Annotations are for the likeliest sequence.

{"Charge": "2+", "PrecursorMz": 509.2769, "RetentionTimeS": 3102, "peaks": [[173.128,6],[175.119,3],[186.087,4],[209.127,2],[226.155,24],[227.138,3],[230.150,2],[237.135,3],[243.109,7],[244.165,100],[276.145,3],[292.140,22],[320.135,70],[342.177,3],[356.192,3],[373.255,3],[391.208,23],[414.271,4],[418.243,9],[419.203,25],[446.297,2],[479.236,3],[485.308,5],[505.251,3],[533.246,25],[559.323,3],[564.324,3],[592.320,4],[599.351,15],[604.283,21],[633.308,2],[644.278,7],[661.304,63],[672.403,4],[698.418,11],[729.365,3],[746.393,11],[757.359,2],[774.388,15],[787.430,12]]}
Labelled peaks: [(186.087, "internal NA"), (226.155, "y2-H2O"), (227.138, "y2-NH3"), (237.135, "internal HV"), (243.109, "internal NAG"), (244.165, "y2"), (292.140, "a3"), (320.135, "b3"), (342.177, "internal VNAG"), (356.192, "internal NAGL"), (391.208, "a4"), (414.271, "y4"), (418.243, "y8^2"), (419.203, "b4"), (485.308, "y5"), (505.251, "a5"), (533.246, "b5"), (599.351, "y6"), (604.283, "b6"), (633.308, "a7"), (644.278, "b7-NH3"), (661.304, "b7"), (698.418, "y7"), (746.393, "a8"), (757.359, "b8-NH3"), (774.388, "b8")]
Best candidate: [-17.0265]-QAHVNAGLPK
Confidence: secure
Other contenders: none close
Modified residues: cyclisation to pyroglutamate on the N-terminus
Molecular formula: C45H72N14O13
Calculated monoisotopic mass: 1016.5403 Da
Matched intensity: 90%
Protein: Acetyl-CoA acetyltransferase (phbA, Q5LXA8)
Location: 68-77
Protein's organism: Ruegeria pomeroyi
Neutral mass: 1016.539 Da
Order taken from the database: Q1-A2, P9-K10

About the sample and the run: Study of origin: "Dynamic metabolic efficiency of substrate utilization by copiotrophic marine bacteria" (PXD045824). Species in the dataset: Alteromonas macleodii and Ruegeria pomeroyi DSS-3. Recorded for this sample: strain: DSS-3; material: cells; medium: acetate. Proteolysis: trypsin. Acquisition was done on Orbitrap Fusion.